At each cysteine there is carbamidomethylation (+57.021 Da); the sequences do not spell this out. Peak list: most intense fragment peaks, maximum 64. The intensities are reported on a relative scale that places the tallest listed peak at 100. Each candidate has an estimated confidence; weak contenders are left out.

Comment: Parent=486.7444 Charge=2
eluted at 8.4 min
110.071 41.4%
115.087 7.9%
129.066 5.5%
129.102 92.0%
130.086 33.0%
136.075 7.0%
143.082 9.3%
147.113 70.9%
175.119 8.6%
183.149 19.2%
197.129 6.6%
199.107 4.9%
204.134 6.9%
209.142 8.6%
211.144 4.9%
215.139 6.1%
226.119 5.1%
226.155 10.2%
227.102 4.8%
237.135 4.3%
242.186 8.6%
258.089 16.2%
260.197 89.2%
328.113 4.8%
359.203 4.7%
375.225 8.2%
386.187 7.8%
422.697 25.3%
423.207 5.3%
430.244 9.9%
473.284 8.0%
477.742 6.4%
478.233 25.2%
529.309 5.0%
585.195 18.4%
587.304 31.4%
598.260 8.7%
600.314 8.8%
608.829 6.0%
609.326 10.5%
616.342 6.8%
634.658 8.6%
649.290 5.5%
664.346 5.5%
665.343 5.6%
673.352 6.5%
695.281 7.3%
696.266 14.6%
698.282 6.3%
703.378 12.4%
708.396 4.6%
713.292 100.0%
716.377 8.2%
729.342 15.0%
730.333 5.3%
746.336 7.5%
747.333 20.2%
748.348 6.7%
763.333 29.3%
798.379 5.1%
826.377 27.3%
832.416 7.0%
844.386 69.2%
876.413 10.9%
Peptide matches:
* KPCPDDLK (near certain, 99%)
PTMs: only the fixed ones; Chemical formula: C41H69N11O14S; Precursor mass error: -0.4 ppm; Matched intensity: 67%; Protein: Interleukin-6 receptor subunit beta (Il6st, Q00560); Species: Mus musculus; Neutral mass: 971.474 Da
Annotation: y1-H2O (129.102); y1-NH3 (130.086); y1 (147.113); b2 (226.155); y2-H2O (242.186); internal PC (258.089); y2 (260.197); internal PDD (328.113); y3 (375.225); b3 (386.187); y7++ (422.697); precursor-H2O++ (477.742); precursor-NH3++ (478.233); internal PCPDD (585.195); y5 (587.304); b5 (598.260); b6-H2O (695.281); b6-NH3 (696.266); internal PCPDDL (698.282); b6 (713.292); y6 (747.333); a7 (798.379); b7 (826.377); y7 (844.386)

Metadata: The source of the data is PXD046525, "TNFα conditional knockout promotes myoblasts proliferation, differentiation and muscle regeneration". The analysed material came from Mus musculus. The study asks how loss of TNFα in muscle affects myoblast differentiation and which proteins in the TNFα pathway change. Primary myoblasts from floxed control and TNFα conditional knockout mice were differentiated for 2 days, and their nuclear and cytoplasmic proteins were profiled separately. Peptides were produced with trypsin as the protease. Acquisition details: instrument Orbitrap Exploris 480, fragmentation HCD.